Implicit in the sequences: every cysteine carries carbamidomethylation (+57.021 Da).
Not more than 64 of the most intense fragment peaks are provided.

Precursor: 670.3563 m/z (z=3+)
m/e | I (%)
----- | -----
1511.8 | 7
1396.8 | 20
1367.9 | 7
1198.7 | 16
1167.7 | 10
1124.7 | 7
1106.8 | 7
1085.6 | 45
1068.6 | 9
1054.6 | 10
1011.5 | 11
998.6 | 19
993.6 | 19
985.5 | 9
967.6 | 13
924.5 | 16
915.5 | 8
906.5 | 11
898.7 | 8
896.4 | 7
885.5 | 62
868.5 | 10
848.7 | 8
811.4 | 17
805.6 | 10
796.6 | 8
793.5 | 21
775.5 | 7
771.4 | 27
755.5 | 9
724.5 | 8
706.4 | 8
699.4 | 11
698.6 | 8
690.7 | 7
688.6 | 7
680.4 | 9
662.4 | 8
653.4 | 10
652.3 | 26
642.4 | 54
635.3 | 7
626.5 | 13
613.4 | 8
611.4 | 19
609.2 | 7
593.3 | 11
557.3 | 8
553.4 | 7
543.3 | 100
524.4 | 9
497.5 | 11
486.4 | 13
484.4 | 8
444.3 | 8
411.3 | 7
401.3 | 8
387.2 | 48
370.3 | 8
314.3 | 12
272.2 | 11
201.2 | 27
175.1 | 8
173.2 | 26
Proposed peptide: TVISPDPTLSLNEVGVPDR (very high, 99%)
Mods: none; Elemental formula: C87H145N23O31; Error: -0.3 ppm; Intensity explained: 68%; Bonds covered: 15 of 18; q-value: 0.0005; Residues whose order the peaks leave open: T1-V2, P7-T8, P17-D18
Peak assignments: 173.2 is a2, 175.1 is y1, 201.2 is b2, 272.2 is y2-H2O or y5++, 314.3 is b3, 370.3 is y3-NH3, 387.2 is y3, 401.3 is b4, 486.4 is y4, 497.5 is b10-H2O++, 543.3 is y5, 613.4 is b6, 642.4 is y6, 771.4 is y7, 793.5 is b8-H2O, 811.4 is b8, 848.7 is y16++, 868.5 is y8-NH3, 885.5 is y8, 924.5 is b9, 993.6 is b10-H2O, 998.6 is y9, 1011.5 is b10, 1068.6 is y10-NH3, 1085.6 is y10, 1106.8 is b11-H2O, 1124.7 is b11, 1198.7 is y11, 1367.9 is b13, 1396.8 is y13, 1511.8 is y14

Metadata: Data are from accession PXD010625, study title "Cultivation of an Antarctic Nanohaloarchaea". Experimental condition: run type: fraction series; organism: Candidatus Nanohaloarchaeum antarcticus with Halorubrum lacusprofundi (enrichment co-culture); material: cells (whole cell protein extract); extract: SDS-PAGE gel slice, in-gel trypsin digest; fraction: gel slice 175-315 kDa. The peptides come from proteins digested with trypsin. The instrument was Orbitrap Fusion Lumos. Fragment masses are of low resolution, good to about 0.5 m/z.